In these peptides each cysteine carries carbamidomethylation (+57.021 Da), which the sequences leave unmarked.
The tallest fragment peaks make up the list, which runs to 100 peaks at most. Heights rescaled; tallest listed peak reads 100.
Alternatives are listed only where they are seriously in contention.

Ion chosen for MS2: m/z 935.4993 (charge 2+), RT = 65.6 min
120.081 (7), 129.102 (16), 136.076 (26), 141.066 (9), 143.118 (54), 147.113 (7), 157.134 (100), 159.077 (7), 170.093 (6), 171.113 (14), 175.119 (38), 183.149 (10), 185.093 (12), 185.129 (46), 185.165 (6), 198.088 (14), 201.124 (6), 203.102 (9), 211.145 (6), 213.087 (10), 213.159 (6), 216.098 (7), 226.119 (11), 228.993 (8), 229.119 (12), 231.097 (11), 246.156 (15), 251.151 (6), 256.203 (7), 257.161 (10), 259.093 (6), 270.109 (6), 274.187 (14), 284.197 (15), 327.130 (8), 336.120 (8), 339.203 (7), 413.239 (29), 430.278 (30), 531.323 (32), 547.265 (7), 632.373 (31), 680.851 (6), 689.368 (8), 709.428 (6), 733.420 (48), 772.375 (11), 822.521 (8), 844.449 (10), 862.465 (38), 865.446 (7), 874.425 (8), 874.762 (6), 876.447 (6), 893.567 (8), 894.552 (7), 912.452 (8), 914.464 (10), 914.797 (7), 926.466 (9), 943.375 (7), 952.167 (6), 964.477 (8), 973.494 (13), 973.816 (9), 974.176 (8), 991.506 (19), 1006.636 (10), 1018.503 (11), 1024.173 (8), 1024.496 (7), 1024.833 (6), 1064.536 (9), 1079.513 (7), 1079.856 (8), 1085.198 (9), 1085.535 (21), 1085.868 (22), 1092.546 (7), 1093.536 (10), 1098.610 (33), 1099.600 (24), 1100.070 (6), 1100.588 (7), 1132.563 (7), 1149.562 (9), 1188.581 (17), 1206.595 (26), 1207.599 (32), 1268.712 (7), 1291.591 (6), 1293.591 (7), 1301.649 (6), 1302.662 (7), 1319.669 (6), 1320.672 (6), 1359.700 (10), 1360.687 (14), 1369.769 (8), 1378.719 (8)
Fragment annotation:
mz,ion
175.12,y1
246.16,y2
1098.61,y10
1268.71,y12
1369.77,y13
257.16,b3
772.38,b8
1378.72,b14-H2O
Proposed peptide: KAGDETGLPVVSEILDAR
Confidence: very likely, 90%
Competing matches: none
Chemical formula: C80H136N22O29; Calculated monoisotopic mass: 1868.9844 Da; Cleavages seen: 6 of 17; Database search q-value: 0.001

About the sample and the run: Sample conditions: organism: Metallosphaera javensis; material: whole cells; treatment: none (host monoculture). Enzymatic digestion was performed using trypsin. Instrument: Orbitrap Exploris 480, HCD.